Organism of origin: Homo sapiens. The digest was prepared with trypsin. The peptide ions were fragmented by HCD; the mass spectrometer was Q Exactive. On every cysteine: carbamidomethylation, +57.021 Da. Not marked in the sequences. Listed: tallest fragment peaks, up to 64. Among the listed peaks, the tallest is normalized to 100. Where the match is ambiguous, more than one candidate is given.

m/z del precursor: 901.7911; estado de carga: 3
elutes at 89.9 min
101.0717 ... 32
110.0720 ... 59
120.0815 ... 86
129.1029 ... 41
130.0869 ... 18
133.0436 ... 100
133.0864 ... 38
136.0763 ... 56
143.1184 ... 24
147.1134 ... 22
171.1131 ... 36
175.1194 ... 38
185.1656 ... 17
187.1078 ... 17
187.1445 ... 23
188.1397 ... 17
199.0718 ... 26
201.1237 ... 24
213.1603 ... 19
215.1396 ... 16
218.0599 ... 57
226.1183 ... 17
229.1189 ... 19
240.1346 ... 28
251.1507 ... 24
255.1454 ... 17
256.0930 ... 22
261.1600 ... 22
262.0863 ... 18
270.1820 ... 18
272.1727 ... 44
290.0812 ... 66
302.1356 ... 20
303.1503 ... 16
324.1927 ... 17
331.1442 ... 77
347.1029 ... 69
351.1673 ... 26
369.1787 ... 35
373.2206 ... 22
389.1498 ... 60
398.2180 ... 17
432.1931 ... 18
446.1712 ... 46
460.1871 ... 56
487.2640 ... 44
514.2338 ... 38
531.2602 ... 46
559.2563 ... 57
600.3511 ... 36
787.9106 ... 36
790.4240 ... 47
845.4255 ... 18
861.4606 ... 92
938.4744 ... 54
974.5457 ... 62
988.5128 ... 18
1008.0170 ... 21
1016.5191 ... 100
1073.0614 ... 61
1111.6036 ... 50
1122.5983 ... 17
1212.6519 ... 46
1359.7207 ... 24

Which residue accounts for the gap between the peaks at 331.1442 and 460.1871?
For a gap of 129.0429, the match is glutamate (E), with residue mass 129.0426.

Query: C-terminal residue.
Arginine [R].

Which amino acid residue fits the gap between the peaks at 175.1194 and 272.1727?
The gap is 97.0533, which matches proline (P), residue mass 97.0528.

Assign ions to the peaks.
133.0436 → imm C(cam)
1016.5191 → y18^2
861.4606 → y7
120.0815 → imm F
331.1442 → b3
347.1029 → internal GCE
290.0812 → internal CE
974.5457 → y8
1073.0614 → y19^2
389.1498 → internal CEV
110.0720 → imm H
559.2563 → b5
218.0599 → internal GC
460.1871 → b4
938.4744 → y16^2
1111.6036 → y9
790.4240 → y6
446.1712 → internal GCEV
1212.6519 → y10
531.2602 → a5
487.2640 → y4
272.1727 → y2
175.1194 → y1
171.1131 → b2
787.9106 → y13^2
600.3511 → y5
101.0717 → imm Q
1359.7207 → y11
143.1184 → a2
251.1507 → internal HL
201.1237 → internal EV-CO
373.2206 → y3
302.1356 → internal SVD
229.1189 → internal EV
213.1603 → internal VL
432.1931 → a4
262.0863 → internal CE-CO
270.1820 → internal VLG
845.4255 → y14^2
187.1078 → internal VS
185.1656 → internal VL-CO
1122.5983 → y20^2
255.1454 → y2-NH3
303.1503 → a3

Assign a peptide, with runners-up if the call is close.
LGCEVLGVSVDSQFTHLAW[Trp->Kynurenin]INTPR - 90%

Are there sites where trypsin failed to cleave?
The peptide contains none.

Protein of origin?
Peroxiredoxin-2 (PRDX2, P32119), residues 68 to 91.